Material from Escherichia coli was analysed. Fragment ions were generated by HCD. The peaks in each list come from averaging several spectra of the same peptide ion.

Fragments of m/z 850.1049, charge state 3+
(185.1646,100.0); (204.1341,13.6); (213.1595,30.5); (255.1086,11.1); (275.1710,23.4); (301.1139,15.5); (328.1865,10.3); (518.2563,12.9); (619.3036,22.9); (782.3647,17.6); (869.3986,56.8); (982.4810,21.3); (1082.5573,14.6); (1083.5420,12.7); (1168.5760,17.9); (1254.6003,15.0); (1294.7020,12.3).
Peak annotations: y2 +GK 204.1341, y3 +A 275.1710, y5 +NE 518.2563, y6 +T 619.3036, y7 +Y 782.3647, y8 +S 869.3986, y9 +I 982.4810, y12 +NGT 1254.6003, y20^2 1082.5573, y22^2 +DG 1168.5760, b2 +VI 213.1595, b3 +D 328.1865, b12 1294.7020, a2 185.1646, internal-DGQ 301.1139
Candidate: VIDGQINLRDAVNGTISYTNEAGK (confident, 99%)
PTMs: none
Chemical formula: C108H178N32O39
Matched intensity: 94%
Order not fixed by the main ion series: V1-I2, Q5-V12, N13-T15, N20-E21, G23-K24